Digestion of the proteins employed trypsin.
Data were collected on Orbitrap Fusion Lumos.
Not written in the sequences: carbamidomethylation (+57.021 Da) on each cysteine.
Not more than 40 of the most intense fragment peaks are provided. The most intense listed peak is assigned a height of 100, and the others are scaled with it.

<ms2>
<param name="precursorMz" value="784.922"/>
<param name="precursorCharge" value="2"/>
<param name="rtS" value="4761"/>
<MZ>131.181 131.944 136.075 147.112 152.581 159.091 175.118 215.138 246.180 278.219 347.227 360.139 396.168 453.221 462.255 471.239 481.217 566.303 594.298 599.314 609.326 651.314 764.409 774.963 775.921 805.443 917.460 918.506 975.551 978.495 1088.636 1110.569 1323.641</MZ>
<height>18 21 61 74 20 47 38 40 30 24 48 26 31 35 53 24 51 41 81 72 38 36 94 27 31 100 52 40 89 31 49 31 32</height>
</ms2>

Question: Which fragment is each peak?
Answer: 805.44 is y7+, 764.41 is b8+, 975.55 is y9+, 594.30 is b6+, 147.11 is y1+, 462.26 is y4+, 481.22 is b5+, 1088.64 is y10+, 347.23 is y3+, 566.30 is a6+, 609.33 is y5+, 651.31 is b7+, 453.22 is a5+, 775.92 is precursor-H2O++, 246.18 is y2+

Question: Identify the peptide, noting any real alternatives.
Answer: GGQTHLGLPVFN[Deamidated]TVK, probability 0.99

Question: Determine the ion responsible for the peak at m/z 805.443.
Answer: The m/z 805.443 peak is y7+, meaning the last 7 residues (PVFNTVK), charge 1+.

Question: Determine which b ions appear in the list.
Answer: b5, b6, b7 and b8.